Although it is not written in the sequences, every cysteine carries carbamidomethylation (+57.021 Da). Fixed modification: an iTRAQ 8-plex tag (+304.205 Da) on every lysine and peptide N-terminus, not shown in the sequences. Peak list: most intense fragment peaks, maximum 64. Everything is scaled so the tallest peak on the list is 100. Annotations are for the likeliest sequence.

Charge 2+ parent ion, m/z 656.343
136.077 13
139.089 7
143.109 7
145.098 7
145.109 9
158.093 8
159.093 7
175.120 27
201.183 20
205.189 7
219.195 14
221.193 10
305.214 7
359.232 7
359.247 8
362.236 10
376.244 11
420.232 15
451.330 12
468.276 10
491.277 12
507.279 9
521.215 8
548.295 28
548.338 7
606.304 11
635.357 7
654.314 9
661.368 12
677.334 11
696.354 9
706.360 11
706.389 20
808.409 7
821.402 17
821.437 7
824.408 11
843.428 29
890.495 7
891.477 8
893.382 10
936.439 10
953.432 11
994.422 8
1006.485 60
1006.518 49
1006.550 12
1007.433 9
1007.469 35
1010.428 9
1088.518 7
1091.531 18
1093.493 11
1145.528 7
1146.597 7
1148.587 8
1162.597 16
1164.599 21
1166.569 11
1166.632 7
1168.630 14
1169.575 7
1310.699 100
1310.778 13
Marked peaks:
| m/z | ion |
|---|---|
| 175.120 | y1 |
| 359.247 | y3 |
| 635.357 | y5 |
| 706.389 | y6 |
| 821.402 | y7 |
| 936.439 | y8 |
| 376.244 | b1 |
| 491.277 | b2 |
| 606.304 | b3 |
| 677.334 | b4 |
| 824.408 | b5 |
| 158.093 | y1-NH3 |
| 1006.485 | b7-H2O |
| 305.214 | cleaved tag |
Leading candidate: ADDAFEALR
ID confidence: near certain, 99%
Competing matches: none in contention
Mods: only the fixed ones | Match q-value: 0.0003 | Source protein: Elongin B (ELOB, A0ABI7WK18) | Residues: 108-116 | Organism: Felis catus | Precursor neutral mass: 1310.671 Da

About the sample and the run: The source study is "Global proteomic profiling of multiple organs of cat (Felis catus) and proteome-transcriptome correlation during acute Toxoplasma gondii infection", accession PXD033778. Taxonomy: Felis catus. The sample was digested using trypsin. Measurements were performed with TripleTOF 5600 as the instrument.